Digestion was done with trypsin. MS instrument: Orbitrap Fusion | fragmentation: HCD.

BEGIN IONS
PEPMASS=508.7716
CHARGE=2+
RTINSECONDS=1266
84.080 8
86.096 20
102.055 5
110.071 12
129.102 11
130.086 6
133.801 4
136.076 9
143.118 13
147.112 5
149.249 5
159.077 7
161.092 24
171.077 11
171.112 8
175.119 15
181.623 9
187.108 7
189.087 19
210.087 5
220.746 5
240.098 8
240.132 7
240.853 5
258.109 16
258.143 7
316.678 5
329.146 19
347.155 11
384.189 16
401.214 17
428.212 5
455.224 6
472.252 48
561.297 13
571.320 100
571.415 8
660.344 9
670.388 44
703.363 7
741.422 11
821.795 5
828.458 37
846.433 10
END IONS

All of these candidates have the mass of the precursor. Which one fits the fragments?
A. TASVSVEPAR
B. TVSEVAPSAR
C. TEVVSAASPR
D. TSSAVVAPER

D (TSSAVVAPER).

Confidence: near certain
Ions assigned: 102.055 is Imm-E, 143.118 is int. AV-CO, 159.077 is int. SA, 161.092 is a2, 171.077 is b2-H2O, 171.112 is int. AV, 175.119 is y1, 189.087 is b2, 240.132 is int. SAV-H2O, 258.109 is b3-H2O, 258.143 is int. SAV, 329.146 is b4-H2O, 347.155 is b4, 384.189 is y3-NH3, 401.214 is y3, 428.212 is b5-H2O, 455.224 is y4-NH3, 472.252 is y4, 571.320 is y5, 670.388 is y6, 741.422 is y7, 828.458 is y8